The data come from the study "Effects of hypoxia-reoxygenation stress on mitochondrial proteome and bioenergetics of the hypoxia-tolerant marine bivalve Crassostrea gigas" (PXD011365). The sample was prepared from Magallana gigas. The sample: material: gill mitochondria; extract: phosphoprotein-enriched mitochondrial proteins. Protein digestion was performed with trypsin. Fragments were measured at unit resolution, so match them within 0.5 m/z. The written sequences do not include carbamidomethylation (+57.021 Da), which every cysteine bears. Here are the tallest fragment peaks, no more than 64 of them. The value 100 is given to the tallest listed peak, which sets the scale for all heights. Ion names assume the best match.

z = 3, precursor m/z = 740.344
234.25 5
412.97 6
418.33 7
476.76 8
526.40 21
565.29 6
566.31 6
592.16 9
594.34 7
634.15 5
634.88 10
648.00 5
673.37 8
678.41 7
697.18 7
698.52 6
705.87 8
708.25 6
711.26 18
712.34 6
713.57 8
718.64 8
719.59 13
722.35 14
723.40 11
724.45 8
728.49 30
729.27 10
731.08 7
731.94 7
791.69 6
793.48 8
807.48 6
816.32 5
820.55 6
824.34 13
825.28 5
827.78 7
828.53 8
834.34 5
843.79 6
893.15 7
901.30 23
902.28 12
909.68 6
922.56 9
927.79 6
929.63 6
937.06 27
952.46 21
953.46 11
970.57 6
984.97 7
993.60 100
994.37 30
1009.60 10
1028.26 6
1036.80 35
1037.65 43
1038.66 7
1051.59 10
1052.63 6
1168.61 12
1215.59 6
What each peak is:
y2+ 234.25
y4+ 418.33
y5+ 565.29
y6+ 678.41
y7+ 793.48
y8+ 922.56
y10+ 1168.61
y12++ 698.52
b6+ 711.26
b7+ 824.34
b8+ 952.46
b8++ 476.76
b9+ 1051.59
b9++ 526.40
b10++ 592.16
b15++ 901.30
b16++ 937.06
b17++ 993.60
b18++ 1036.80
b5-H2O+ 594.34
b6+ iso1 712.34
b7+ iso1 825.28
b8+ iso1 953.46
b9+ iso1 1052.63
Interpretation: HSEEEVLQVMDEDLM(ox)ALSK
Estimated confidence: 0.99
Other candidates: nothing close
Molecular formula: C92H151N23O36S2; Monoisotopic mass: 2218.0134 Da; Explained intensity: 51%; Cleavages seen: 13 of 18; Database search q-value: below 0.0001